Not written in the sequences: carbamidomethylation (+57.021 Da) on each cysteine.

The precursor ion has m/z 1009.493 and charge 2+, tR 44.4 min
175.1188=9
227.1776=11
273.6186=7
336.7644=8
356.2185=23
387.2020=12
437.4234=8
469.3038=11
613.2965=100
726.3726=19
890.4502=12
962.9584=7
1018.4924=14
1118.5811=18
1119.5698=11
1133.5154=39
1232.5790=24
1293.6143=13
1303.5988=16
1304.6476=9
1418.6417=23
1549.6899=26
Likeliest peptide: IIELMDAVDEYIPEPDR (confidence 99%)
Modified residues: none | Explained intensity: 78% | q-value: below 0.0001 | Taxon: Ferrimicrobium acidiphilum
Labelled peaks:
175.1188 → y1+
227.1776 → b2+
356.2185 → b3+
387.2020 → y3+
469.3038 → b4+
613.2965 → y5+
726.3726 → y6+
1018.4924 → y8+
1133.5154 → y9+
1232.5790 → y10+
1303.5988 → y11+
1418.6417 → y12+
1549.6899 → y13+

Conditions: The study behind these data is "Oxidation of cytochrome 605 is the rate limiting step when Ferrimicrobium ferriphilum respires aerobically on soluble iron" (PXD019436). The specimen is from Ferrimicrobium acidiphilum DSM 19497. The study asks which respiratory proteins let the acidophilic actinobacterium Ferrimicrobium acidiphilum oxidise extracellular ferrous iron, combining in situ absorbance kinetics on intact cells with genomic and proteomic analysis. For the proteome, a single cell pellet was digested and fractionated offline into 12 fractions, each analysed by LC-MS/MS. The digesting enzyme was trypsin. Run on Orbitrap Fusion, fragmented with HCD.